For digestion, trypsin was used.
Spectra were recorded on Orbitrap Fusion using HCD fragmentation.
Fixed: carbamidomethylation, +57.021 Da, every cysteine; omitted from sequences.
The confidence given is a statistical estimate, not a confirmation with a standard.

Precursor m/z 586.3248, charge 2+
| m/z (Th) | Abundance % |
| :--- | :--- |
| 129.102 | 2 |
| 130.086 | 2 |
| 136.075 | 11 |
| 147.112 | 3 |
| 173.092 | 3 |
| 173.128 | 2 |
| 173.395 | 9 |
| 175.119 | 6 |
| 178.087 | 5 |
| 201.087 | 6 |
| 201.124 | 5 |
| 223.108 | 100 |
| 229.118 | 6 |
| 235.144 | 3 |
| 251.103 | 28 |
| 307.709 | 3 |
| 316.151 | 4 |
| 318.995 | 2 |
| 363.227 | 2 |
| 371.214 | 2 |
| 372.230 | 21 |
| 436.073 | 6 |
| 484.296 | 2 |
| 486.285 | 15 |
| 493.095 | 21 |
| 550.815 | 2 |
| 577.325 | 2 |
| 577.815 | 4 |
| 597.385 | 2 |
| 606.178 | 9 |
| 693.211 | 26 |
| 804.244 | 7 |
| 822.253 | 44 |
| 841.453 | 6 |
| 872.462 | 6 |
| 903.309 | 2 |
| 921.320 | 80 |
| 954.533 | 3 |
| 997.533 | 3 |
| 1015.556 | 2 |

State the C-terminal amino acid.
Arginine (R).

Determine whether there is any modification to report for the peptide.
Modifications to report: none.

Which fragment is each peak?
mz,ion
175.119,y1 +R
307.709,y5(2+)
372.230,y6(2+) +E
486.285,y8(2+) +LD
201.087,b2 +AE
997.533,b9
371.214,y3-17
484.296,y4-17
597.385,y5-17
363.227,y6-18(2+)
841.453,y7-17
954.533,y8-17
173.092,a2
577.325,parent-18(2+)
577.815,parent-17(2+)

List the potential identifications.
1. AELDELLGRR | 99%

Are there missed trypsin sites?
It contains 1, located after R9.

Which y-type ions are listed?
y1, y5, y6 and y8.